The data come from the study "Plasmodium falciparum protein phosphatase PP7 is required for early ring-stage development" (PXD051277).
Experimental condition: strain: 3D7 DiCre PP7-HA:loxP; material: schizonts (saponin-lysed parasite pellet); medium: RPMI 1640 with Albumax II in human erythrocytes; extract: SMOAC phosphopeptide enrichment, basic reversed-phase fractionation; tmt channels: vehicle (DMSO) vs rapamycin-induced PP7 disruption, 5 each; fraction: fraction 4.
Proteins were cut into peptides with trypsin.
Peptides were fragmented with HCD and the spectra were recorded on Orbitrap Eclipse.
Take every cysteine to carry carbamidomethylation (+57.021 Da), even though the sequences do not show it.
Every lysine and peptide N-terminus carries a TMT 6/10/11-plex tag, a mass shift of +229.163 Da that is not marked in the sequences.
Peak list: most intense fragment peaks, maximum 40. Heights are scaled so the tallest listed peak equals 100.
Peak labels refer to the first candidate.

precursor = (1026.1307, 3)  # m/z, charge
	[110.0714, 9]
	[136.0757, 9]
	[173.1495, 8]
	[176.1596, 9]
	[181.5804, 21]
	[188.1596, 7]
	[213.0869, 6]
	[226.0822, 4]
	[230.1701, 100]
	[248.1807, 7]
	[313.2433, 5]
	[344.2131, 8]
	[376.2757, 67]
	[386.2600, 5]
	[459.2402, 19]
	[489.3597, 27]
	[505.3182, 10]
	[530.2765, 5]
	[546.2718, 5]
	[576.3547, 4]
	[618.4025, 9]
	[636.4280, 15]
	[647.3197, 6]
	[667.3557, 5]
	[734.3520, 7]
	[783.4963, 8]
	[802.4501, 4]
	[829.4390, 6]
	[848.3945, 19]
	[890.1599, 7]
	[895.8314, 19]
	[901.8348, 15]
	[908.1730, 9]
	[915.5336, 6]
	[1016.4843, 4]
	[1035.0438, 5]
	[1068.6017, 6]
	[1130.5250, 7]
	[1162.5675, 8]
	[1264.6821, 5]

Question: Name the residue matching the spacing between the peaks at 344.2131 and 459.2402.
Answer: Measured gap 115.0271 versus residue mass 115.0269: a match to aspartate (D).

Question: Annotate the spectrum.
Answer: 376.2757 (y1 +K), 489.3597 (y2 +I), 636.4280 (y3 +F), 783.4963 (y4 +F), 1068.6017 (y7 +GNN), 344.2131 (b1 +N), 459.2402 (b2 +D), 546.2718 (b3 +S), 647.3197 (b4 +T), 734.3520 (b5 +S), 848.3945 (b6 +N), 1016.4843 (b8-H3PO4), 1130.5250 (b9-H3PO4), 230.1701 (intact tag)

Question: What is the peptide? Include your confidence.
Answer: NDSTSNVS(+79.97)NIS(+79.97)EENQGNNFFIK (high, 99%)